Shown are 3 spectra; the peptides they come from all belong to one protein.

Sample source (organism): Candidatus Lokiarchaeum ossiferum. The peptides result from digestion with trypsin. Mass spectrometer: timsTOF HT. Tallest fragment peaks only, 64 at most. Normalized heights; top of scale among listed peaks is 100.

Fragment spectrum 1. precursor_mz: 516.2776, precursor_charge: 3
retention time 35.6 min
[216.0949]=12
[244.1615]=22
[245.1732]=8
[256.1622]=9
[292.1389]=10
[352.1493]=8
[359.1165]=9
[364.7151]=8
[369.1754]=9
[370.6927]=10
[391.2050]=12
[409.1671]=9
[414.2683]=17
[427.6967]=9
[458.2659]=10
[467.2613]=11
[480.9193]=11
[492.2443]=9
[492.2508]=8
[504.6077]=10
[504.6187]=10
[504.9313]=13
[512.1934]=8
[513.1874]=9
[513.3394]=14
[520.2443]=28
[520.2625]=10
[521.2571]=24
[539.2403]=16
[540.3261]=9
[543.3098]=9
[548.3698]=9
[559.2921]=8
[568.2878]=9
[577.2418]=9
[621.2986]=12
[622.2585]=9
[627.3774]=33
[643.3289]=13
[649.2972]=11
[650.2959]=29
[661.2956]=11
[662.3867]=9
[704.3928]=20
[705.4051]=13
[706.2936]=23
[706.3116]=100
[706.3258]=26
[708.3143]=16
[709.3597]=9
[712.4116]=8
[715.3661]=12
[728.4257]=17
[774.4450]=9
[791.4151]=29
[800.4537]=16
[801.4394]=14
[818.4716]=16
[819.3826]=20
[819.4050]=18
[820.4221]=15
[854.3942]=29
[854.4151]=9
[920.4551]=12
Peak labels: y2 +PK = 244.1615, y4 +GI = 414.2683, y5 +V = 513.3394, y6 +N = 627.3774, y7 +T = 728.4257, y7++ = 364.7151, b3 +RAY = 391.2050, b4 +E = 520.2443, b5 +E = 649.2972, b6 +G = 706.3116, b7 +L = 819.4050, b8 +T = 920.4551, b12-H2O++ = 643.3289, a4 = 492.2508, a5 = 621.2986
Best candidate: RAYEEGLTNVGIPK, 0.99

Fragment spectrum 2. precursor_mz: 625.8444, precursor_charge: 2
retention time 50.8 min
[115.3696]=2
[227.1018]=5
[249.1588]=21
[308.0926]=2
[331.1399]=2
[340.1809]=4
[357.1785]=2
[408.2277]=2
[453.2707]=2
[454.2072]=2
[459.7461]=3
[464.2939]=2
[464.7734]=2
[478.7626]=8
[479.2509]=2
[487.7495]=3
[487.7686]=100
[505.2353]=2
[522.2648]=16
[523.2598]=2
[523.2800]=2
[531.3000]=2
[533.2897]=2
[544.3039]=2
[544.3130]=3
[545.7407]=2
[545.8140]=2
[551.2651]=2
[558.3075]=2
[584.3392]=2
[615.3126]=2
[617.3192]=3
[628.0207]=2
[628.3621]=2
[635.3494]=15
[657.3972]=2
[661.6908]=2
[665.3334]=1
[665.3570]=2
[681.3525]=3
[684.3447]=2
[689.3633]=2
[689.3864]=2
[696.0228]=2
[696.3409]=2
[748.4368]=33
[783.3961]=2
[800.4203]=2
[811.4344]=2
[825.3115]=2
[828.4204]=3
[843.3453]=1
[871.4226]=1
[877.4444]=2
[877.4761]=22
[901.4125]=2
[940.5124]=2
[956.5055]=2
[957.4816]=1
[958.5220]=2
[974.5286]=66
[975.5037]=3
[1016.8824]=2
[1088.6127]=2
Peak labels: y3 +NFK = 408.2277, y4 +N = 522.2648, y5 +I = 635.3494, y6 +L = 748.4368, y7 +E = 877.4761, y8 +P = 974.5286, y8++ = 487.7686, y9++ +L = 544.3130, y4-NH3 = 505.2353, y8-H2O = 956.5055, y8-H2O++ = 478.7626, y8-NH3++ = 479.2509, a2 = 249.1588, parent-NH3++ = 617.3192, internal PE = 227.1018, internal LPEL = 453.2707, internal PELINN = 681.3525
Best candidate: YLPELINNFK, 0.99

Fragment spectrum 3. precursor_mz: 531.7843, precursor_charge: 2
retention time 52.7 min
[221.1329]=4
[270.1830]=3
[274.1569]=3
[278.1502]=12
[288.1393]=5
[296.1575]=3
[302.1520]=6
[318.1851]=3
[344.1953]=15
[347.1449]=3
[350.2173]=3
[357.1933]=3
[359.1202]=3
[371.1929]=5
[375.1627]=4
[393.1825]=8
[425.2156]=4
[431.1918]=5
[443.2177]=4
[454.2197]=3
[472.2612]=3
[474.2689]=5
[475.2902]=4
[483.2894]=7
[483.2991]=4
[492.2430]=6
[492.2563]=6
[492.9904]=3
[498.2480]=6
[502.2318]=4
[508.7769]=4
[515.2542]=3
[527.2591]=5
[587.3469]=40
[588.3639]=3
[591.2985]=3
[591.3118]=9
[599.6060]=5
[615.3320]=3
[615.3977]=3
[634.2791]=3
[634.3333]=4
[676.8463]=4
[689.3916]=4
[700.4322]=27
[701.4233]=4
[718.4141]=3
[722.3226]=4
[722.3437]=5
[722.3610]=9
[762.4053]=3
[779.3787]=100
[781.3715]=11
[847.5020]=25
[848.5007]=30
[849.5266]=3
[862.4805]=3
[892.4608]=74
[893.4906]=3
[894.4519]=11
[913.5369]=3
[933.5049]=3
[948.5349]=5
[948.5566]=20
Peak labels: y2 +MK = 278.1502, y3 +D = 393.1825, y4 +V = 492.2430, y5 +V = 591.3118, y5++ = 296.1575, y6 +M = 722.3610, y7 +G = 779.3787, y8 +L = 892.4608, b5 = 472.2612, y3-H2O = 375.1627, internal GMV = 288.1393, internal LGM = 302.1520
Best candidate: GILGMVVDMK, 0.99

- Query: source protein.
  Crotonobetainyl-CoA reductase (NEF87_000329, A0ABY6HN94).

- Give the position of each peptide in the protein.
  RAYEEGLTNVGIPK (45-58), YLPELINNFK (110-119), GILGMVVDMK (180-189).

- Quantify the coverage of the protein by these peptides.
  34 of 450 residues (8%).